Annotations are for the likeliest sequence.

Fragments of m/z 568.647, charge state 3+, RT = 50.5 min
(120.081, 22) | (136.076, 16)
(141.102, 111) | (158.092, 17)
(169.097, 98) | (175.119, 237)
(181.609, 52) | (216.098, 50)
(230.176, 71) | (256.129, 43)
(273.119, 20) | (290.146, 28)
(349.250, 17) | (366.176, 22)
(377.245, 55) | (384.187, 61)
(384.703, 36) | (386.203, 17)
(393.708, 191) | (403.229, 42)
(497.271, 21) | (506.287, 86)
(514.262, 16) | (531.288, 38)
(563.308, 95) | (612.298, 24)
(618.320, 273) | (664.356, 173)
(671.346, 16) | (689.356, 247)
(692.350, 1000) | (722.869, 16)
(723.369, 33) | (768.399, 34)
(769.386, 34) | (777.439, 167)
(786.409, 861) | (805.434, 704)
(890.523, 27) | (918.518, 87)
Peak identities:
175.119	y1 +R
290.146	y2 +D
403.229	y3 +I
531.288	y4 +Q
618.320	y5 +S
689.356	y6 +A
786.409	y7 +P
393.708	y7 2+
692.350	b4
805.434	b5 +L
918.518	b6 +I
158.092	y1-NH3
273.119	y2-NH3
386.203	y3-NH3
514.262	y4-NH3
671.346	y6-H2O
768.399	y7-H2O
769.386	y7-NH3
384.703	y7-H2O 2+
890.523	a6
141.102	int. PA-CO
169.097	int. PA
216.098	int. SQ
256.129	int. PAS
384.187	int. PASQ
497.271	int. PASQI
612.298	int. PASQID
120.081	immonium F
Ranking:
1) (tmt)-FEGELIPASQIDR [99%]
Bonds covered: 9 of 12 | From protein: Large ribosomal subunit protein uL10 (rplJ, P0A7J5) | Protein positions: 113-125 | Termini: one end was not made by the enzyme

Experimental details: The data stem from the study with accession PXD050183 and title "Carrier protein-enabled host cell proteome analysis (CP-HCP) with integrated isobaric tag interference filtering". Sample species: Escherichia coli. Experimental condition: strain: DH5-alpha; material: cell lysate digest; medium: LB broth. The proteins had been digested by trypsin. The fragmentation method was HCD, and the measurements were made on Orbitrap Fusion.